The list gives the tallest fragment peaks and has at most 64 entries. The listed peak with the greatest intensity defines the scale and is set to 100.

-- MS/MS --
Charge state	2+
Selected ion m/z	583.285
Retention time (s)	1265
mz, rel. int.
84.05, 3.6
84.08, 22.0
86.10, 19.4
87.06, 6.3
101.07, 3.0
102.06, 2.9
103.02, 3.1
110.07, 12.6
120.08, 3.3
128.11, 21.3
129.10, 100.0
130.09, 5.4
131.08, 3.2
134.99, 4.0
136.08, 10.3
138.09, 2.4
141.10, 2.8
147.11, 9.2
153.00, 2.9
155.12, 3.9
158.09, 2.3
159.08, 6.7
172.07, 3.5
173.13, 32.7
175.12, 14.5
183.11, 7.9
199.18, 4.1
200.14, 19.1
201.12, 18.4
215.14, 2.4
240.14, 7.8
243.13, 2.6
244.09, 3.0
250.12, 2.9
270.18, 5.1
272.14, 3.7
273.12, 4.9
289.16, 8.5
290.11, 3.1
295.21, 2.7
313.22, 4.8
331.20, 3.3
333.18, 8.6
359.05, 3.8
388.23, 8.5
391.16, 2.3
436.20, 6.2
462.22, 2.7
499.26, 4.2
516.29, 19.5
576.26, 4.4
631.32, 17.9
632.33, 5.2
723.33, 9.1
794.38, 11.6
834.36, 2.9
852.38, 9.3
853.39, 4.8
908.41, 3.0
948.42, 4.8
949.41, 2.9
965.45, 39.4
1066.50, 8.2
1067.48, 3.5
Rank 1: VTGNYDQVNR
Estimated probability: 0.99
Chemical formula: C48H76N16O18; Explained intensity: 40%; Source protein: Threonine synthase (thrC, Q1PUL7); Neutral mass: 1164.555 Da; Residues the ladder does not order: G3-N4
Annotated peaks:
* 175.12 = y1
* 289.16 = y2
* 388.23 = y3
* 516.29 = y4
* 631.32 = y5
* 794.38 = y6
* 965.45 = y8
* 1066.50 = y9
* 201.12 = b2
* 158.09 = y1-NH3
* 272.14 = y2-NH3
* 499.26 = y4-NH3
* 948.42 = y8-NH3
* 183.11 = b2-H2O
* 240.14 = b3-H2O
* 173.13 = a2
* 84.05 = imm. Q-NH3
* 87.06 = imm. N
* 101.07 = imm. Q
* 136.08 = imm. Y

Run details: The study's record names Candidatus Kuenenia stuttgartensis and Candidatus Brocadia sapporoensis. Recorded for this sample: material: enrichment culture biomass. Proteins were proteolysed with trypsin. Spectra were recorded on Q Exactive using HCD fragmentation.